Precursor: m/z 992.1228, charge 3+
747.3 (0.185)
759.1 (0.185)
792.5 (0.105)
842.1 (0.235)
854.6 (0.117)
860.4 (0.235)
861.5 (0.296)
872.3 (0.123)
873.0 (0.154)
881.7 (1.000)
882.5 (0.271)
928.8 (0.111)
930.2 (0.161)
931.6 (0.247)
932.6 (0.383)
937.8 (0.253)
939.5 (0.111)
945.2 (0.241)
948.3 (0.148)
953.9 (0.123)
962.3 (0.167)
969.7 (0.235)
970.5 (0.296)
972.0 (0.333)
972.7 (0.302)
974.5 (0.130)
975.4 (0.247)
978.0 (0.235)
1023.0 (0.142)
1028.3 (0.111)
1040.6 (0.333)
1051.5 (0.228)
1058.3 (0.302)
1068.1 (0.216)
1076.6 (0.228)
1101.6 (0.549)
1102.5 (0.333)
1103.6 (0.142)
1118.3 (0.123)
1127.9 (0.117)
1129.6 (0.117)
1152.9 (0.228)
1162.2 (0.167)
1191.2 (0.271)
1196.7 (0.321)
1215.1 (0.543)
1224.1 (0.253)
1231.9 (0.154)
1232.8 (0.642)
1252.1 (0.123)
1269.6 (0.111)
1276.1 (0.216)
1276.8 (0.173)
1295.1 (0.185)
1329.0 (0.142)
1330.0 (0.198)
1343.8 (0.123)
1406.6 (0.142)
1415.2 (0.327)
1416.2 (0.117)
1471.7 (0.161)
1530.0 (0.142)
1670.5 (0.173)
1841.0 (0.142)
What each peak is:
1101.6,y10
1102.5,y10 M+1
1196.7,b25^2
1058.3,b23^2
970.5,y9-18
937.8,b20^2
931.6,y8
860.4,y7
747.3,b9
1023.0,b22^2
1329.0,y26^2
Likeliest peptide: SGSSVSNAGDVNGDGLDDLIIGANYASDYK (90%)
PTMs: none
Share of listed intensity explained: 21%
Backbone bonds with an ion: 6 of 29
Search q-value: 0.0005
Precursor neutral mass: 2973.347 Da

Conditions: The study covers Bathymodiolus thermophilus and Bathymodiolus azoricus. Sample details: material: gill tissue. Digestion protease: trypsin. The fragment scans are low resolution (about ±0.5 m/z).